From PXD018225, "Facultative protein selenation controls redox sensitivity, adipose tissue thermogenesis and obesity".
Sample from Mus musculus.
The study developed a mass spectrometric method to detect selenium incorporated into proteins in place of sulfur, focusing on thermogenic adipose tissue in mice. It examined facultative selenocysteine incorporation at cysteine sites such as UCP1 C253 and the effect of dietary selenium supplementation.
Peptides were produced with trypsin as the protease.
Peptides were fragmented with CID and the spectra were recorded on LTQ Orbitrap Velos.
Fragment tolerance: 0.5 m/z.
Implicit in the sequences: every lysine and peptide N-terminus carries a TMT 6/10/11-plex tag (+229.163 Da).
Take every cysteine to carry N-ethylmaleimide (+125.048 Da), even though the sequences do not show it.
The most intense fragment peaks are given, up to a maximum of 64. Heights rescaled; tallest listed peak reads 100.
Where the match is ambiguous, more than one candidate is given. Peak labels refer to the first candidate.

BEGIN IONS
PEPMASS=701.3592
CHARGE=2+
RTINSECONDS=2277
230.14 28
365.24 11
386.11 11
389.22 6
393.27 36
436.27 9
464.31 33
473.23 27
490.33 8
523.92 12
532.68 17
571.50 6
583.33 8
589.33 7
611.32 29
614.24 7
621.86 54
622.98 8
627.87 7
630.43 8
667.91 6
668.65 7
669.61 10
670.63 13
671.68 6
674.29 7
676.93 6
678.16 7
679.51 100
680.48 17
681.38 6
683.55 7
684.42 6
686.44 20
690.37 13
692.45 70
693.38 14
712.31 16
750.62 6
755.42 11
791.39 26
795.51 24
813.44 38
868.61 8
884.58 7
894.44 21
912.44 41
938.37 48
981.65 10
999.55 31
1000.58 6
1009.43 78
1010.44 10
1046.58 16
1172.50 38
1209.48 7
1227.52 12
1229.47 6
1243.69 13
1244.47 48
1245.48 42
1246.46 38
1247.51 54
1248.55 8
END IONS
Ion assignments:
490.33,y3
589.33,y4
690.37,y5
791.39,y6
938.37,y7
1009.43,y8
393.27,b1
464.31,b2
611.32,b3
712.31,b4
813.44,b5
912.44,b6
999.55,b7
1227.52,b8
386.11,y2-NH3
473.23,y3-NH3
795.51,b5-H2O
894.44,b6-H2O
1209.48,b8-H2O
365.24,a1
436.27,a2
583.33,a3
884.58,a6
692.45,parent-H2O^2
1000.58,b7+i
1010.44,y8+i
Peptide: YAFTTVSCR
ID confidence: 99%
Mods: only the fixed ones
Elemental formula: C60[13C]4H97N14[15N]O18S
Monoisotopic mass: 1400.6961 Da
Intensity explained: 48%
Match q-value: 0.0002
Neutral mass: 1400.704 Da
Stretches of unproven order: none